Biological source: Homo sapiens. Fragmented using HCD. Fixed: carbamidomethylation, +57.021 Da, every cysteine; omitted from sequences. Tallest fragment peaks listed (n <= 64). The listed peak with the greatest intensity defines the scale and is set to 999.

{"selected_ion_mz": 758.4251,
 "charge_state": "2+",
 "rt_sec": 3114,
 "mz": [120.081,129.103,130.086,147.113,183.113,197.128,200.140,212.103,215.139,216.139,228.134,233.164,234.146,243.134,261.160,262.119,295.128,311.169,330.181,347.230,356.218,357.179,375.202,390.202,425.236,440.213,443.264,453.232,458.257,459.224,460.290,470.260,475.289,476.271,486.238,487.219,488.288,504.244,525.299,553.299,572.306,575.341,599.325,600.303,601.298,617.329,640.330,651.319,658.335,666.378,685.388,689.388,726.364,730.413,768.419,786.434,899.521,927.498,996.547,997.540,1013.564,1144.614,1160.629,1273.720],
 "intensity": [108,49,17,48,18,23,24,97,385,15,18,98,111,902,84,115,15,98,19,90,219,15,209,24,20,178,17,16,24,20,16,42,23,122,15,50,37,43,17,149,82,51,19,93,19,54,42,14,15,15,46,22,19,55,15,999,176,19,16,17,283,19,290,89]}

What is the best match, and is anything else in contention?
LEIFNLPNVEISK
Certainty: 99%
Not ruled out: none

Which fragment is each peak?
mz,ion
147.113,y1
234.146,y2
347.230,y3
476.271,y4
575.341,y5
689.388,y6
786.434,y7
899.521,y8
1013.564,y9
1160.629,y10
1273.720,y11
243.134,b2
356.218,b3
617.329,b5
730.413,b6
129.103,y1-H2O
130.086,y1-NH3
458.257,y4-H2O
768.419,y7-H2O
996.547,y9-NH3
572.306,y10-NH3^2
599.325,b5-H2O
600.303,b5-NH3
215.139,a2
200.140,NL-CO internal
212.103,PN internal
228.134,NL internal
233.164,IF-CO internal
261.160,IF internal
262.119,FN internal
311.169,PNV internal
375.202,IFN internal
390.202,EIF internal
440.213,PNVE internal
488.288,IFNL internal
504.244,EIFN internal
553.299,PNVEI internal
640.330,PNVEIS internal
120.081,immonium F

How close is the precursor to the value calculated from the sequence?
+0.8 ppm, based on a calculated m/z of 758.4245.

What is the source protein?
Ubiquitin-conjugating enzyme E2 variant 3 (UEVLD, Q8IX04), residues 226 to 238.